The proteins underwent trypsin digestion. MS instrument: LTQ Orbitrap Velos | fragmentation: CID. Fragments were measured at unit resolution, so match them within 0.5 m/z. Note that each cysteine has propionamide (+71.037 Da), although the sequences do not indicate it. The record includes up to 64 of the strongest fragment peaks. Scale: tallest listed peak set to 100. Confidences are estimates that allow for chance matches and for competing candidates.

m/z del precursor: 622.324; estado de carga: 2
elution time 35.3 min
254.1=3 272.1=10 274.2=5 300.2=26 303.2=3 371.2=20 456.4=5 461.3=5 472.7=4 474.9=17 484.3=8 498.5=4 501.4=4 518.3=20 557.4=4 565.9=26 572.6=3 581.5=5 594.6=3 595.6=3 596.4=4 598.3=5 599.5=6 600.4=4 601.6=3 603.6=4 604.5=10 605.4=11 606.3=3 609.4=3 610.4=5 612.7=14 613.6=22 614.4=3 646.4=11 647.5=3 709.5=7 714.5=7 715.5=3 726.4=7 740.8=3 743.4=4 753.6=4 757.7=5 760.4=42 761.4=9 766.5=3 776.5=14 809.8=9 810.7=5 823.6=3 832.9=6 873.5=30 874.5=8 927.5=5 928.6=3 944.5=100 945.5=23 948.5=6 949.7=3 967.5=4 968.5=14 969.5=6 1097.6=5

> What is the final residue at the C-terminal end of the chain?
Lysine [K].

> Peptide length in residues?
A total of 11 residues.

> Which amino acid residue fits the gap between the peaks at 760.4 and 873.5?
Taking the difference yields 113.1, in agreement with leucine or isoleucine (L/I), residue mass 113.1.

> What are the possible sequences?
IWALNQGGQEK (99%)

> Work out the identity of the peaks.
944.5	y9
760.4	y7
873.5	y8
300.2	b2
565.9	y10^2
945.5	y9+i
613.6	precursor-H2O^2
518.3	y5
371.2	b3
968.5	b9
646.4	y6
272.1	a2
761.4	y7+i
484.3	b4
874.5	y8+i
726.4	b6
709.5	b6-NH3
969.5	b9+i
461.3	y4
456.4	a4
927.5	y9-NH3
598.3	b5
1097.6	b10
743.4	y7-NH3
928.6	y9-NH3+i
647.5	y6+i

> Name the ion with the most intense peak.
For m/z 944.5, the assignment is y9: the last 9 residues (ALNQGGQEK), charge 1+.

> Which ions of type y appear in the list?
y4, y5, y6, y7, y8, y9 and y10.

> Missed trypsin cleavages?
No, none.

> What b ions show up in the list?
b2, b3, b4, b5, b6, b9 and b10.